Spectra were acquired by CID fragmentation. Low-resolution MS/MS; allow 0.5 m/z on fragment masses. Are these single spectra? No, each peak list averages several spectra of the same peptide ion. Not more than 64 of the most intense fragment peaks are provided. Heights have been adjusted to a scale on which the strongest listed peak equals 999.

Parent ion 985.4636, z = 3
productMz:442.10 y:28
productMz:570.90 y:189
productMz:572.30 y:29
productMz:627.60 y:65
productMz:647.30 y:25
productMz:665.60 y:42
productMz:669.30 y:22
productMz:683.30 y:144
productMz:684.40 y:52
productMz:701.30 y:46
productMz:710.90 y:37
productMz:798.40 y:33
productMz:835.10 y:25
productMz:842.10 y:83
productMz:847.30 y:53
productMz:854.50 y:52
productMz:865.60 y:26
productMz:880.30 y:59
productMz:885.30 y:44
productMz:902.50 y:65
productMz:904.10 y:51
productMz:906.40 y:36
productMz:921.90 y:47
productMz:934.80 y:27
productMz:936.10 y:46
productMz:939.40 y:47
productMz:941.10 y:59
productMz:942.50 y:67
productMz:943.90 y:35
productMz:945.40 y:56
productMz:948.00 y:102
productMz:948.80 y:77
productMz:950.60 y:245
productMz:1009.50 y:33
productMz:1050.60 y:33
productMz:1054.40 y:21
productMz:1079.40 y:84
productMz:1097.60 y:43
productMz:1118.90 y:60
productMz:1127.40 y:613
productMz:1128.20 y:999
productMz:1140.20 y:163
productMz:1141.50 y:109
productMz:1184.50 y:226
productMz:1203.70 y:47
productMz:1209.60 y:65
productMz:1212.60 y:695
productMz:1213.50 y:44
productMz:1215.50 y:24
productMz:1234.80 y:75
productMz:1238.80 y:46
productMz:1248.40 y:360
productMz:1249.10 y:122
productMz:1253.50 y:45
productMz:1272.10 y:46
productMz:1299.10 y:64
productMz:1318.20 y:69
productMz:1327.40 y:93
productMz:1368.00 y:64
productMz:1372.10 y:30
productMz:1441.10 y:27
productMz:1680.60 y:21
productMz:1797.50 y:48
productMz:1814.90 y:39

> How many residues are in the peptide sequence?
Number of residues: 28.

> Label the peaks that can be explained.
1140.20 is y10+, 570.90 is y10++, 1253.50 is y11+ +I, 842.10 is y15++, 948.00 is y17++ +IV, 1079.40 is y19++ +FD, 1127.40 is y20++ +P, 1184.50 is y21++ +L, 1212.60 is y22++ +G, 1248.40 is y23++ +A, 1327.40 is y25++ +GT, 701.30 is b8+, 945.40 is b10+ +PF, 1814.90 is b18+, 669.30 is y6-NH3+, 442.10 is b5-H2O+, 683.30 is b8-H2O+, 684.40 is b8-H2O+ M+1

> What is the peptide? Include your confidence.
DGEGTAGLPFDIVSNLDIPNENAHESSR
Match probability: 99%